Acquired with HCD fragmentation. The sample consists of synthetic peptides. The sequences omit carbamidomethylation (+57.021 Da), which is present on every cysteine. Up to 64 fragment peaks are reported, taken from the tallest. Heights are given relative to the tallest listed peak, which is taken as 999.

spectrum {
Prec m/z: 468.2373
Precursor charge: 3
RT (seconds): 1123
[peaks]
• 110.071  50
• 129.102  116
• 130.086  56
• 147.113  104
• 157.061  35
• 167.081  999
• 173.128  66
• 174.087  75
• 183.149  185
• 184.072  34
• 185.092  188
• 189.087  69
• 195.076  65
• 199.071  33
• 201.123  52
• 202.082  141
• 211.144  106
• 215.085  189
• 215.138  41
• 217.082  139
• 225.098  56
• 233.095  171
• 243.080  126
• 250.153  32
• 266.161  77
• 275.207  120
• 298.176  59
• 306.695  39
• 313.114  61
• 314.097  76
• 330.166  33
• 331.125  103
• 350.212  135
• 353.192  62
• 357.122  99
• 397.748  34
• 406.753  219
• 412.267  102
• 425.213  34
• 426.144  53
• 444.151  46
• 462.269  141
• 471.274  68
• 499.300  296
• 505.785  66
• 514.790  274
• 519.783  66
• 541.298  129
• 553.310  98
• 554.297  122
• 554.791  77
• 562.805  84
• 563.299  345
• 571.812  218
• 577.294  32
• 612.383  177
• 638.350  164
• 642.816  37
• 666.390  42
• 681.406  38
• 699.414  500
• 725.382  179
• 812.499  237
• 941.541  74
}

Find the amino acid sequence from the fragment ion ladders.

The precursor sits at m/z 468.2373 with charge 3+, so the neutral mass is 1401.690 Da.

Starting from water plus a proton (19.018), the y series reads from the C-terminus:
y1 147.113: +128.095 = K
y2 275.207: +128.094 = K
y3 412.267: +137.060 = H
y4 499.300: +87.033 = S
y5 612.383: +113.083 = L/I
y6 699.414: +87.031 = S
y7 812.499: +113.085 = L/I
y8 941.541: +129.042 = E
Delta mass, final y ion to intact peptide (MH+): 461.16 = residues left unassigned

Sequence with mass gaps: <461.16>ELSLSHKK. Any L could be I.

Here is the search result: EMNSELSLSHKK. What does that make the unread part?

461.16 = EMNS (calculated 461.158)
Whole peptide: calculated 1401.692 Da, measured 1401.690.

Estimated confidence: 0.99
Peak annotations: {"imm H": 110.071, "y1-H2O": 129.102, "y1-NH3": 130.086, "y1": 147.113, "int(LS-CO)": 173.128, "int(NS-CO)": 174.087, "int(NS-H2O)": 184.072, "int(SE-CO)": 189.087, "int(SE-H2O)": 199.071, "int(LS)": 201.123, "int(NS)": 202.082, "int(SE)": 217.082, "int(SH)": 225.098, "a2": 233.095, "b2-H2O": 243.080, "y4^2": 250.153, "int(HK)": 266.161, "y2": 275.207, "y5^2": 306.695, "int(NSE-H2O)": 313.114, "int(SEL)": 330.166, "int(NSE)": 331.125, "y6^2": 350.212, "int(SHK)": 353.192, "b3-H2O": 357.122, "y7-H2O^2": 397.748, "y7^2": 406.753, "y3": 412.267, "int(SLSH)": 425.213, "b4-H2O": 444.151, "y8-H2O^2": 462.269, "y8^2": 471.274, "y4": 499.300, "y9-H2O^2": 505.785, "y9^2": 514.790, "y10-H2O^2": 562.805, "y10-NH3^2": 563.299, "y10^2": 571.812, "y5": 612.383, "y6-H2O": 681.406, "y6": 699.414, "y7": 812.499, "y8": 941.541}